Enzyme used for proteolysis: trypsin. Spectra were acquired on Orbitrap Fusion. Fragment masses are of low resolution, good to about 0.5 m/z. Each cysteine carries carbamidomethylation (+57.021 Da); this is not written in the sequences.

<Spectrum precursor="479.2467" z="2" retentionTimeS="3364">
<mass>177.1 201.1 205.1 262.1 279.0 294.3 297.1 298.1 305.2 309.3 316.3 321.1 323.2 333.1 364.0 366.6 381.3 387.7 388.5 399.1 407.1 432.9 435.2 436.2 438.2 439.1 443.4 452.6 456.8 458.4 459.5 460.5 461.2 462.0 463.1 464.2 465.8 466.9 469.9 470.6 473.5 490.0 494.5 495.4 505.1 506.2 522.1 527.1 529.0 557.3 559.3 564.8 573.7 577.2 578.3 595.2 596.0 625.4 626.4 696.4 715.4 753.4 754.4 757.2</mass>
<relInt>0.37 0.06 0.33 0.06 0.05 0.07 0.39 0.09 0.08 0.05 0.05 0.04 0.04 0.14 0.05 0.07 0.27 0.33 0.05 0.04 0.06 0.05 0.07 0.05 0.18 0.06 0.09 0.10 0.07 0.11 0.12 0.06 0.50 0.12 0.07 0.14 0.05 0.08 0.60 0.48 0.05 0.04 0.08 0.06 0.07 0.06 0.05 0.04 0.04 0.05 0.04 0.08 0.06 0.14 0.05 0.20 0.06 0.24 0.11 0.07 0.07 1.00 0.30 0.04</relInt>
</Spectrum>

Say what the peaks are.
381.3 (y3 +SFK) | 625.4 (y5 +MI) | 696.4 (y6 +A) | 753.4 (y7 +G) | 205.1 (b2 +GF) | 262.1 (b3 +G) | 333.1 (b4 +A) | 464.2 (b5 +M) | 577.2 (b6 +I) | 559.3 (b6-H2O) | 177.1 (a2) | 305.2 (a4) | 469.9 (parent-H2O^2+) | 578.3 (b6 isotope) | 626.4 (y5 isotope) | 754.4 (y7 isotope)

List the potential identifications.
- GFGAMISFK	high, 99%

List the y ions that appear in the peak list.
y3, y5, y6 and y7.

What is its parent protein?
Cystathionine gamma-synthase (B2M23_08265, A0AAC9QTQ4), residues 292 to 300 (other genes whose proteins hold it: 1).

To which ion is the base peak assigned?
The signal at m/z 753.4 is annotated y7: the last 7 residues (GAMISFK), charge 1+.